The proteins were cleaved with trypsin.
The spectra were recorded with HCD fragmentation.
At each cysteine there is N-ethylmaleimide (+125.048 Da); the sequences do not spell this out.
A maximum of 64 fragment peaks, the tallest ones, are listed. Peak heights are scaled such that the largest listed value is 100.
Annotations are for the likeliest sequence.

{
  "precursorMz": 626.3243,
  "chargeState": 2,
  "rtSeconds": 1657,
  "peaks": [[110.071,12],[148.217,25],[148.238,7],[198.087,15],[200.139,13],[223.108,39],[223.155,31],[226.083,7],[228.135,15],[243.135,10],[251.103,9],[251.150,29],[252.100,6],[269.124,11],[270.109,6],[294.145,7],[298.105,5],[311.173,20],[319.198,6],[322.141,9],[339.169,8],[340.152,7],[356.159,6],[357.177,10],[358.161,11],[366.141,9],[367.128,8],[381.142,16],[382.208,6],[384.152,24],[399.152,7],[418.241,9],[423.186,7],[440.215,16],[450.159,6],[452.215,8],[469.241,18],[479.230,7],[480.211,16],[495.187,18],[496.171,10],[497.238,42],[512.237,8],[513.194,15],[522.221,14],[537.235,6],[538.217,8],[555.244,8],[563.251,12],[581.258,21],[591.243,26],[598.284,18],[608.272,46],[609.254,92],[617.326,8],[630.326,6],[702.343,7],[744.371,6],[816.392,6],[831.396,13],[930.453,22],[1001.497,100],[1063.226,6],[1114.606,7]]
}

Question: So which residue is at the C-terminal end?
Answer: Arginine, i.e. R.

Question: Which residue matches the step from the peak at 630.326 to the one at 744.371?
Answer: gap=114.045; residue=asparagine (N); residue mass=114.043

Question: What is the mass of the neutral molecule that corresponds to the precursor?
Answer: (m/z − 1.00728) × 2 = 1250.634 Da.

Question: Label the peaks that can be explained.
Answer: 418.241 (y4), 630.326 (y6), 744.371 (y7), 831.396 (y8), 930.453 (y9), 1001.497 (y10), 1114.606 (y11), 251.150 (b2), 816.392 (b8-H2O), 223.155 (a2), 617.326 (precursor-H2O²⁺), 110.071 (immonium H)

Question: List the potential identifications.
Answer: HIAVSNPDVSGR
Probability correct: 99%
Runners-up: none close

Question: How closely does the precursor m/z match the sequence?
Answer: m/z calculated: 626.3257. Resulting error: -2.2 ppm.

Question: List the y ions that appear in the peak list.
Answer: y4, y6, y7, y8, y9, y10 and y11.

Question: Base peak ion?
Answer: m/z: 1001.497 | Ion: y10 | Description: the last 10 residues (AVSNPDVSGR), charge 1+